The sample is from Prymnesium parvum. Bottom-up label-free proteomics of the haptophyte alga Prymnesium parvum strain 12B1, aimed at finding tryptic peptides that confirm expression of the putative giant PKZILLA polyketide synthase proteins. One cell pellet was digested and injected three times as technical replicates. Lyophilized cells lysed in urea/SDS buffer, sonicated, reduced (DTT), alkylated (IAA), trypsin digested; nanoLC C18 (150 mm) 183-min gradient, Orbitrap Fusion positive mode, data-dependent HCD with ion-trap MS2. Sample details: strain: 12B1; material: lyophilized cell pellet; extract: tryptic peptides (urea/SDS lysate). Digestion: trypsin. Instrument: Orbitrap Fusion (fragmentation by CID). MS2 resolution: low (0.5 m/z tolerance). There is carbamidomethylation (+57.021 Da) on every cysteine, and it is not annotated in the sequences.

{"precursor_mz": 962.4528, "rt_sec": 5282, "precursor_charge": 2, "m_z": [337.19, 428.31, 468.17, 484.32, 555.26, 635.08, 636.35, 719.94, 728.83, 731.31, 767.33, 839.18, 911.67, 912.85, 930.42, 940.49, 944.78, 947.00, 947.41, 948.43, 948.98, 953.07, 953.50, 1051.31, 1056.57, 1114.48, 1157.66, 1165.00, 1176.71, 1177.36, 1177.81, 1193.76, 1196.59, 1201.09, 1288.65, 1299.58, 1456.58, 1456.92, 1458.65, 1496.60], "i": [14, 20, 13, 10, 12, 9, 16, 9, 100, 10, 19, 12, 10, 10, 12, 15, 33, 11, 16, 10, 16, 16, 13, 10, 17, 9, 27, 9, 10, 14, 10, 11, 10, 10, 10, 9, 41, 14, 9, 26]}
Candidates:
  (pyro)-QAGEVPAMTGDGVNDAPALK: 90%
Molecular formula: C81H130N22O30S; Calculated mass: 1922.9044 Da; Explained intensity: 48%; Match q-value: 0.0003; Precursor neutral mass: 1922.891 Da
Peaks accounted for: 728.83 -> y15++; 1456.58 -> y15; 1157.66 -> y12; 1496.60 -> b16; 428.31 -> y4; 767.33 -> b8; 1056.57 -> y11; 636.35 -> b7; 468.17 -> b5; 953.50 -> precursor-H2O++; 1288.65 -> y13; 1196.59 -> b13